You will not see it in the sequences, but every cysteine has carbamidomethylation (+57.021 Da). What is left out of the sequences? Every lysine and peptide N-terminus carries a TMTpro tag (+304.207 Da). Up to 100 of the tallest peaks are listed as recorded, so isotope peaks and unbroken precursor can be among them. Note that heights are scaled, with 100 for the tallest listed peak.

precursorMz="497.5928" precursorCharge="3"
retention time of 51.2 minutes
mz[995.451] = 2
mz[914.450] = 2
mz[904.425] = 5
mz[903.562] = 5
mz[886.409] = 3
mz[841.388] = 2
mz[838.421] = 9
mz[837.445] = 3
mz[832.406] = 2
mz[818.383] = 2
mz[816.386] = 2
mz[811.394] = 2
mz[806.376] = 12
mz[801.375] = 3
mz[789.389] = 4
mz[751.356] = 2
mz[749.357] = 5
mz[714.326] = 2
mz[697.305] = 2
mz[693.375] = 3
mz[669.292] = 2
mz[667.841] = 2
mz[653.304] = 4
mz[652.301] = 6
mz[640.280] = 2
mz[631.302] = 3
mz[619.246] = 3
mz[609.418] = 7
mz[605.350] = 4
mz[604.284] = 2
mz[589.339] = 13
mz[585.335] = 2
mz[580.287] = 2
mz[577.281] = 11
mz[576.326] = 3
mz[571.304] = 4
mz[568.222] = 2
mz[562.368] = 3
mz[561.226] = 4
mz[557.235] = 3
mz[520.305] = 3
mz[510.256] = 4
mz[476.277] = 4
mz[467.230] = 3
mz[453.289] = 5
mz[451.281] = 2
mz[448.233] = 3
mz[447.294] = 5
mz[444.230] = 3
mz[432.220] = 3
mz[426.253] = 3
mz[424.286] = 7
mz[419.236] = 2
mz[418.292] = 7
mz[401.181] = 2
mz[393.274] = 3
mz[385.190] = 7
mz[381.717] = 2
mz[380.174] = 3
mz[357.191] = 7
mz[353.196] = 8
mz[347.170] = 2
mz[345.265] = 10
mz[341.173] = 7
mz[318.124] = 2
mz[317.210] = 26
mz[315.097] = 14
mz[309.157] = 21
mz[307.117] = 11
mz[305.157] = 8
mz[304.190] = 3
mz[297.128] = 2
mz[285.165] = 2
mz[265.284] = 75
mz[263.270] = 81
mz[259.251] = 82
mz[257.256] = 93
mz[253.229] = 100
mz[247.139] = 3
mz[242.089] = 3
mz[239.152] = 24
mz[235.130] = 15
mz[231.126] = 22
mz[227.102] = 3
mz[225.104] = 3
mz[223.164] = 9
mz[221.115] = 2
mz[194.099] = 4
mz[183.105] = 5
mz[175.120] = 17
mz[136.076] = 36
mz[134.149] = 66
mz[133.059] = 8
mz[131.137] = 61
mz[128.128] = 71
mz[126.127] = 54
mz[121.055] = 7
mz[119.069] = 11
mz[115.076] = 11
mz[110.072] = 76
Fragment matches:
m/z 110.072: imm H
m/z 126.127: reporter
m/z 128.128: reporter
m/z 131.137: reporter
m/z 134.149: reporter
m/z 175.120: y1
m/z 318.124: y2-17
m/z 401.181: y6^2
m/z 448.233: y3
m/z 520.305: b2
m/z 577.281: y4
m/z 697.305: y5-17
m/z 714.326: y5
m/z 801.375: y6
m/z 914.450: y7
Best match: NTGLSHELCR (0.90)
Monoisotopic mass: 1489.7632 Da | Order not shown by the fragments: N1-T2, L8-C9
Probable second peptide in the scan: FHPGPGYEQR/3 at m/z 497.93, with y3 432.220, b2 589.339, y5 652.301, y6 749.357, y7 806.376

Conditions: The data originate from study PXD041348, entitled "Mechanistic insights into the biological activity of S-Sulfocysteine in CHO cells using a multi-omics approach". The sample material stems from Cricetulus griseus. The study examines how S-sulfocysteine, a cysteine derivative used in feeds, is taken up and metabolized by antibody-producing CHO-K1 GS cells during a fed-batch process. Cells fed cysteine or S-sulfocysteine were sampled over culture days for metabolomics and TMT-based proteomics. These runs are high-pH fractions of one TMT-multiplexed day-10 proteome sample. Experimental condition: run type: fraction series; strain: CHO-K1 GS; material: cells; extract: tryptic peptides, high pH reversed-phase fraction; fraction: fraction 2. Protein cleavage by trypsin. The instrument used was timsTOF Pro.